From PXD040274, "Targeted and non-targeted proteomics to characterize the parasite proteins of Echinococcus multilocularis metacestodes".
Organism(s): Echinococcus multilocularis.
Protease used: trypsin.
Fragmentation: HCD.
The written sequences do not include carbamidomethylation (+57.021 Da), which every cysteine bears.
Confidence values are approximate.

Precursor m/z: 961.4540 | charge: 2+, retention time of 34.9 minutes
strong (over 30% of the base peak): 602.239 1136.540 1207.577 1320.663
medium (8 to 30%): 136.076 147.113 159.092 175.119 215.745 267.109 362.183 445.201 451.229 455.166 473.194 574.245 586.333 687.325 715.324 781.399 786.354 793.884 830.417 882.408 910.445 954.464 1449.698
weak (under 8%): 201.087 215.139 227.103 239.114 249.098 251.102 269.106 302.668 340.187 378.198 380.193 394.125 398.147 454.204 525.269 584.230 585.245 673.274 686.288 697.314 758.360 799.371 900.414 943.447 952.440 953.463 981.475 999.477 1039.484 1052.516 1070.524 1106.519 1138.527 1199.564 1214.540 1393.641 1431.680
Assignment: FGMHEIAPEESCVIFR (prob. 99%)
Theoretical neutral mass: 1920.8862 Da; Error: +3.7 ppm; Intensity explained: 71%; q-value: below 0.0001; Source protein: Ubiquitin protein ligase BRE1 (EmuJ_000836300, A0A068YBV6); Position in protein: 405-420; Stretches of unproven order: F1-M3, S11-F15
Matched peaks: y9 (1136.540); y10 (1207.577); b5 (602.239); y11 (1320.663); y12 (1449.698); int. HE (267.109); a4 (445.201); b6 (715.324); a5 (574.245); b4 (473.194); y1 (175.119); b7 (786.354); a6 (687.325); y6 (781.399); int. HEI-H2O (362.183); int. HEIA (451.229); y7 (910.445); y13(2+) (793.884); a7 (758.360); int. HEI (380.193); int. MHE (398.147); int. MH (269.106); int. HE-H2O (249.098); int. HE-CO (239.114); int. PE (227.103); y8 (1039.484); precursor-H2O(2+) (952.440); b6-H2O (697.314); y12-H2O (1431.680); b5-H2O (584.230)